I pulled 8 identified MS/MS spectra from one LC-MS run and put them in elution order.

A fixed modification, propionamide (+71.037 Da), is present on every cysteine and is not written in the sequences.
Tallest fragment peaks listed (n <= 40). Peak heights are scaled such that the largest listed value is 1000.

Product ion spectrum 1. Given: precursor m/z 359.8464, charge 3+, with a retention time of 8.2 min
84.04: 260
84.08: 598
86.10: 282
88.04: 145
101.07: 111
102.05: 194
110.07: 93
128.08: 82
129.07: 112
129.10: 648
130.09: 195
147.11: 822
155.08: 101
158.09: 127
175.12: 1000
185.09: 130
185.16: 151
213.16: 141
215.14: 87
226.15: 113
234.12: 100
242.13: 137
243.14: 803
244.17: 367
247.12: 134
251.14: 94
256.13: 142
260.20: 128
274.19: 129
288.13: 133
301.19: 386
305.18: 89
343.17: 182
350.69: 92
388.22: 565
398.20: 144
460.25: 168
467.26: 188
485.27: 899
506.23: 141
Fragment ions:
mz,ion
485.27,y5
147.11,y1
243.14,y5²⁺
129.10,y1-H2O
84.08,imm K-NH3
388.22,y4
301.19,y3
244.17,y2
84.04,imm E-H2O
130.09,y1-NH3
102.05,imm E
467.26,y5-H2O
506.23,b4
288.13,b5-H2O²⁺
185.09,internal-SP
226.15,y2-H2O
155.08,internal-GP
First choice: M[+15.9949]KETSPSGPK
Match confidence: firm, 99%
Elemental formula: C44H76N12O17S; Calculated mass: 1076.5172 Da; Intensity explained: 63%; From protein: MICOS complex subunit MIC19 (CHCHD3, Q5E9D3); Order not shown by the fragments: M1-T4

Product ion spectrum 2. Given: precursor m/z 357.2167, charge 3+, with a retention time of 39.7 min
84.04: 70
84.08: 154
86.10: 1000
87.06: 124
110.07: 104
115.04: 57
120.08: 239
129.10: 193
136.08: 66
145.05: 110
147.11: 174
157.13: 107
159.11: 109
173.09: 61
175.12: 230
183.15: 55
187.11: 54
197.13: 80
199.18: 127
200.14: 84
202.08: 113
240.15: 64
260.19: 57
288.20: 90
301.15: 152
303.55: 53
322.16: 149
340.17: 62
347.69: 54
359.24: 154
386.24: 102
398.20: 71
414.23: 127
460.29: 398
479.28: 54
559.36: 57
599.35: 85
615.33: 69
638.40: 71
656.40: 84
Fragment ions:
mz,ion
86.10,imm L/I
460.29,y4
175.12,y1
359.24,y3
301.15,b3
414.23,b4
87.06,imm N
202.08,internal-SN
159.11,a2
386.24,a4
288.20,y2
656.40,y6
197.13,internal-PV
638.40,y6-H2O
173.09,internal-TA
559.36,y5
187.11,b2
First choice: VSNIPVTAIR
Match confidence: firm, 99%
Elemental formula: C47H84N14O14; Calculated mass: 1068.6291 Da; Intensity explained: 57%; From protein: Dimethylglycine dehydrogenase (DMGDH, F1MDJ6); Order not shown by the fragments: V1-S2

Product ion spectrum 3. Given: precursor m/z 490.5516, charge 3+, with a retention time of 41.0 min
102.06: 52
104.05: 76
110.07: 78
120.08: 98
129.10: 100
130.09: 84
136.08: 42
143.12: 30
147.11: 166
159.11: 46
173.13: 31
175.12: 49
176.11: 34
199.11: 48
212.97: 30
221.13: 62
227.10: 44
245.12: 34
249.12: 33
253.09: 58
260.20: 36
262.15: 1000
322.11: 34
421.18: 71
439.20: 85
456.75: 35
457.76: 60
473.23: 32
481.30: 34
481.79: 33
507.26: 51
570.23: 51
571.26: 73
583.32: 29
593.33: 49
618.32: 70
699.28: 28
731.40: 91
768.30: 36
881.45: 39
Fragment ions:
mz,ion
147.11,y1
129.10,y1-H2O
439.20,b4
130.09,y1-NH3
110.07,imm H
104.05,imm M
571.26,y4
421.18,b4-H2O
253.09,b2
102.06,imm E
570.23,b5
507.26,y4-CH4SO
136.08,imm Y
768.30,b7-H2O
322.11,b3-H2O
699.28,b6
First choice: DHSVMESLNYM[+15.9949]K
Match confidence: firm, 99%
Elemental formula: C61H96N16O22S2; Calculated mass: 1468.6327 Da; Intensity explained: 35%; Order not shown by the fragments: D1-H2, S3-V4, S7-L8, N9-M11

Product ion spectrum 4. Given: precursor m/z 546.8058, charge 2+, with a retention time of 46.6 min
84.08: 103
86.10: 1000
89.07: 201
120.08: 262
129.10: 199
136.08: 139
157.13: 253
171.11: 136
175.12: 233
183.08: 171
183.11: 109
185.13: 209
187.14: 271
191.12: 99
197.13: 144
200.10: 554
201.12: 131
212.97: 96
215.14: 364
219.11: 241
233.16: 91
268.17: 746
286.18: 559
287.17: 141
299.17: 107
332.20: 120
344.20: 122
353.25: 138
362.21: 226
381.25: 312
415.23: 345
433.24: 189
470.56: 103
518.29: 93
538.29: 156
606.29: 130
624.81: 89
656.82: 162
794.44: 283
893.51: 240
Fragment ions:
mz,ion
86.10,imm L/I
200.10,b2
794.44,y6
893.51,y7
175.12,y1
183.08,b2-NH3
538.29,precursor-NH3²⁺
136.08,imm Y
299.17,b3
518.29,y4
First choice: AQVYLLETR
Match confidence: firm, 99%
Elemental formula: C49H81N13O15; Calculated mass: 1091.5975 Da; Intensity explained: 32%; From protein: Fibrinogen-like protein 1 (FGL1, Q3SZZ7); Order not shown by the fragments: A1-Q2, Y4-L5, L6-T8

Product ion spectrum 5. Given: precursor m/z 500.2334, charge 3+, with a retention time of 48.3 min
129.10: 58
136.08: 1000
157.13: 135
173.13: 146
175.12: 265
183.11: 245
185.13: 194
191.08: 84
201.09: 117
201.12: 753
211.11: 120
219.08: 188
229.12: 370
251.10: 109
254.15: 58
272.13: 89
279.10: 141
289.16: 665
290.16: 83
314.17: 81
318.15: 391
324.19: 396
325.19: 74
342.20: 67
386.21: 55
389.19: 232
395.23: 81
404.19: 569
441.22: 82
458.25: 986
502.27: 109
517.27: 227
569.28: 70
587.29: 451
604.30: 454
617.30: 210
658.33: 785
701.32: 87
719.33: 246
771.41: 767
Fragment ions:
mz,ion
136.08,imm Y
201.12,internal-SI
289.16,y2
404.19,y3
604.30,y5
318.15,b3
175.12,y1
719.33,y6
183.11,internal-SI-H2O
389.19,b4
517.27,y4
617.30,b6
185.13,internal-AL
219.08,b2
173.13,internal-SI-CO
279.10,internal-DY
157.13,internal-AL-CO
502.27,b5
251.10,internal-DY-CO
272.13,y2-NH3
701.32,y6-H2O
191.08,a2
325.19,b4-CH4SO
254.15,b3-CH4SO
First choice: M[+15.9949]AVALDYDSIDNR
Match confidence: firm, 99%
Elemental formula: C62H99N17O24S; Calculated mass: 1497.6770 Da; Intensity explained: 59%; From protein: Low-density lipoprotein receptor-related protein 2 (LRP2, F1N6H1); Order not shown by the fragments: M1-A2
Probable co-eluting peptide: EVLAEPWR, 2+, precursor 500.27. Ions: b2 229.12, b3 342.20, y3 458.25, y4 587.29, y5 658.33, y6 771.41

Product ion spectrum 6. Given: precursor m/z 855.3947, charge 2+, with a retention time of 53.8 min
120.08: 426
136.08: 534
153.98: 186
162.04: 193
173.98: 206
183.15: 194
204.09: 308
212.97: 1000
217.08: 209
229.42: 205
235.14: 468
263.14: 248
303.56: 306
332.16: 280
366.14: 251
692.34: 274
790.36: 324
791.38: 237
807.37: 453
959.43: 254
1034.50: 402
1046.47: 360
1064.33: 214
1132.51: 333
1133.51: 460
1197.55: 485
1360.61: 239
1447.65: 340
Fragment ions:
mz,ion
136.08,imm Y
1197.55,y9
235.14,a2
807.37,y6
1034.50,y8
1447.65,y11
332.16,b3-H2O
692.34,y5
263.14,b2
1360.61,y10
First choice: VYSYYNLDETCIR
Match confidence: firm, 99%
Elemental formula: C76H112N18O25S; Calculated mass: 1708.7767 Da; Intensity explained: 40%; From protein: Complement C3 (C3, Q2UVX4); Order not shown by the fragments: V1-Y2, N6-L7, E9-R13

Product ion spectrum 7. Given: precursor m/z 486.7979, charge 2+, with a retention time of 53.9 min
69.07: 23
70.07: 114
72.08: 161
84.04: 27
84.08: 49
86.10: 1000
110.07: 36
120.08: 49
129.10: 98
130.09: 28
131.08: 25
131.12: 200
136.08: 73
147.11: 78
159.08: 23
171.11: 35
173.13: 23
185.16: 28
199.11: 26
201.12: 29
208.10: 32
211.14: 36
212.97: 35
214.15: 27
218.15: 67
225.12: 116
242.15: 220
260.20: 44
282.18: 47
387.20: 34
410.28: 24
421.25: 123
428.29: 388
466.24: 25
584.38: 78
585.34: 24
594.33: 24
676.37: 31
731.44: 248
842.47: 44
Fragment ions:
mz,ion
86.10,imm L/I
428.29,y4
731.44,y7
242.15,b2
72.08,imm V
225.12,b2-NH3
70.07,imm P
129.10,y1-H2O
147.11,y1
584.38,y6
218.15,y2
120.08,imm F
84.08,imm K-NH3
282.18,internal-PLA
842.47,y8-NH3
211.14,internal-PL
201.12,y2-NH3
130.09,y1-NH3
214.15,a2
84.04,imm Q-NH3
410.28,y4-H2O
First choice: IQFGVPLAK
Match confidence: firm, 99%
Elemental formula: C47H77N11O11; Calculated mass: 971.5804 Da; Intensity explained: 77%; From protein: Glutaryl-CoA dehydrogenase, mitochondrial (GCDH, Q2KHZ9); Order not shown by the fragments: I1-Q2, G4-V5, P6-L7

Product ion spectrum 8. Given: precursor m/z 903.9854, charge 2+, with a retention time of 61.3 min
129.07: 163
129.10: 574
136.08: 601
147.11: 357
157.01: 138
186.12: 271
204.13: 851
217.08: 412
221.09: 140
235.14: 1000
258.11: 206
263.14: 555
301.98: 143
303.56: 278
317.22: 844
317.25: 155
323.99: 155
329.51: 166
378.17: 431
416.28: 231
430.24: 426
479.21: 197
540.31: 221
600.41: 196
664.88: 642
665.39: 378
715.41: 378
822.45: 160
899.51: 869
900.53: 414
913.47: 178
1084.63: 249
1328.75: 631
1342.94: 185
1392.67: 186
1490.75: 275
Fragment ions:
mz,ion
235.14,a2
899.51,y9
204.13,y2
317.22,y3
664.88,y13²⁺
1328.75,y13
136.08,imm Y
129.10,y1-H2O
263.14,b2
378.17,b3
430.24,internal-PFGK
217.08,internal-DT
715.41,y14²⁺
147.11,y1
1490.75,b14
186.12,y2-H2O
1084.63,y11
416.28,y4
479.21,b4
600.41,y6
822.45,y16²⁺
First choice: YVDTPFGKPSDALVLGK
Match confidence: firm, 99%
Elemental formula: C84H131N19O25; Calculated mass: 1805.9564 Da; Intensity explained: 77%; From protein: S-methyl-5'-thioadenosine phosphorylase (MTAP, Q3MHF7); Order not shown by the fragments: P5-F6, G7-K8, P9-D11, A12-L13

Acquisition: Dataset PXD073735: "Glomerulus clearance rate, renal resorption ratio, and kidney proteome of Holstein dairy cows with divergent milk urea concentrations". The sample was obtained from Bos taurus. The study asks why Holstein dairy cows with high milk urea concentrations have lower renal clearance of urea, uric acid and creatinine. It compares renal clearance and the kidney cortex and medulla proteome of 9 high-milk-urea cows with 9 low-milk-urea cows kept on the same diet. The sample: strain: German Holstein; material: kidney cortex and medulla; medium: total mixed ration, 15% crude protein. Cleaved with trypsin. Acquired on Q Exactive HF.